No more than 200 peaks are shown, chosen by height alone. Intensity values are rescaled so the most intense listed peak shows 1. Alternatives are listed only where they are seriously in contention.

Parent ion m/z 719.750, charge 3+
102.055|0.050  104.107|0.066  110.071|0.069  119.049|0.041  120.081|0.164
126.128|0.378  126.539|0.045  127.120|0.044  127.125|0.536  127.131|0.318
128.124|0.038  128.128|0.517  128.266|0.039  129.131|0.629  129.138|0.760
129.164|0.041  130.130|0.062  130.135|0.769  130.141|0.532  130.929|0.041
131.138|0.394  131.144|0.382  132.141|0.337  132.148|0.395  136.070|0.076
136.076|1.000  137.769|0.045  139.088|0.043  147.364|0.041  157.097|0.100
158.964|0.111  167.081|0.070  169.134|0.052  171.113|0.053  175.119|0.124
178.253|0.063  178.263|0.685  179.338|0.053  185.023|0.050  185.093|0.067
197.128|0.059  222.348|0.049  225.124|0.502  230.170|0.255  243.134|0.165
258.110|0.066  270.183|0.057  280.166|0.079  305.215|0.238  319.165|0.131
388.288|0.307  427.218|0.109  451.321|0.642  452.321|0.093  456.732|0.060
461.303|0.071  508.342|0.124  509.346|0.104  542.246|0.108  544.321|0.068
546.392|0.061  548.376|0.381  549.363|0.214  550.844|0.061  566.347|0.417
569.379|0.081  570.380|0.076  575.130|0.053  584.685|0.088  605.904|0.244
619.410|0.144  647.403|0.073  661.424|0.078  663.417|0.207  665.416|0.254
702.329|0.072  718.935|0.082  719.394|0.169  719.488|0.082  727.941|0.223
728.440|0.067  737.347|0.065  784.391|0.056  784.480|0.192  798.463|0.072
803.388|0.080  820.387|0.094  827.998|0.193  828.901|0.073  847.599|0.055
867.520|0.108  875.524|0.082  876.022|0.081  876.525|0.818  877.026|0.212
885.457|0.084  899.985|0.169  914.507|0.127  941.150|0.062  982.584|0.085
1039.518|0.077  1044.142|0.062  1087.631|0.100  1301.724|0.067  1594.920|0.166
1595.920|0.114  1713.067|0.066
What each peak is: 102.055 is a1 | 126.128 is tag reporter | 127.120 is tag reporter | 127.125 is tag reporter | 127.131 is tag reporter | 128.124 is tag reporter | 128.128 is tag reporter | 129.131 is tag reporter | 129.138 is tag reporter | 130.130 is tag reporter | 130.135 is tag reporter | 130.141 is tag reporter | 131.138 is tag reporter | 131.144 is tag reporter | 132.141 is tag reporter | 132.148 is tag reporter | 136.076 is immonium Y | 157.097 is PS-CO internal | 167.081 is PS-H2O internal | 185.093 is PS internal | 225.124 is b2-H2O | 243.134 is b2 | 305.215 is intact tag | 427.218 is PSLE internal | 451.321 is y1 | 452.321 is y1 iso1 | 542.246 is PSLED internal | 546.392 is LK[TMTpro] internal | 549.363 is y4++ | 566.347 is y2 | 584.685 is y10+++ | 605.904 is y5++ | 647.403 is y3-H2O | 661.424 is DLK[TMTpro] internal | 663.417 is y6++ | 665.416 is y3 | 727.941 is y7++ | 728.440 is y7++ iso1 | 784.480 is y8++ | 827.998 is y9++ | 867.520 is y10-H2O++ | 876.525 is y10++ | 877.026 is y10++ iso1
Sequence: [Acetyl]-SLYPSLEDLK[TMTpro]VDK[TMTpro] (99%)
Modified residues: acetylation on the N-terminus, a TMTpro tag on K10 and a TMTpro tag on K13; Elemental formula: C86[13C]14H163N17[15N]4O30; Matched intensity: 67%; Backbone bonds with an ion: 11 of 12; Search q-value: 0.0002; Species: Mus musculus; Neutral mass: 2156.228 Da; Residues the ladder does not order: S1-L2

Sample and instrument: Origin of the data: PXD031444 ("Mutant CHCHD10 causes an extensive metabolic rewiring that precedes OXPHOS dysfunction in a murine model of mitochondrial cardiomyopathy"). The analysed material came from Mus musculus. Conditions of this sample: material: heart. The protein sample was treated with trypsin for digestion. Note that the data were acquired on Orbitrap Fusion Lumos with HCD fragmentation.